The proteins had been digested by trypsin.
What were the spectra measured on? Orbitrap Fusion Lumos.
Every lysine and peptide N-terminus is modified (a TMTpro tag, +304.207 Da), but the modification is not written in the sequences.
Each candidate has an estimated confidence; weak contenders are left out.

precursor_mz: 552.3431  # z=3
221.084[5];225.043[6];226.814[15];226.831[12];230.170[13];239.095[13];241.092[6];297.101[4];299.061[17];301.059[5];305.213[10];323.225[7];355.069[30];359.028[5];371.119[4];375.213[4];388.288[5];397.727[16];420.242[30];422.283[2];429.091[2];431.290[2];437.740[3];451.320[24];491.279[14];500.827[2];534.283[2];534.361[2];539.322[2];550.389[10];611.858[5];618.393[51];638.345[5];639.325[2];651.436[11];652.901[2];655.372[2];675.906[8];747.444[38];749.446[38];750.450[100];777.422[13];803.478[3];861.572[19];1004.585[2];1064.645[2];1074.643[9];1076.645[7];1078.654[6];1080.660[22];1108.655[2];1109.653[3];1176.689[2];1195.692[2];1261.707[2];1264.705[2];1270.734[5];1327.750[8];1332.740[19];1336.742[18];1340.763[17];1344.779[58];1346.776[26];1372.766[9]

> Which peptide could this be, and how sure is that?
N[Deamidated]AFRPLTVK
Confidence: 0.99

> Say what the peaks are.
305.21 [intact tag], 375.21 [AFR internal], 397.73 [b4++], 420.24 [b1+], 422.28 [y5-H2O++], 431.29 [y5++], 437.74 [b5-NH3++], 451.32 [y1+], 491.28 [b2+], 500.83 [y6-NH3++], 550.39 [y2+], 618.39 [y8++], 638.35 [b3+], 651.44 [y3+], 777.42 [b4-NH3+], 861.57 [y5+], 1004.59 [b6+]

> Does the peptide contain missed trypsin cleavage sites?
No.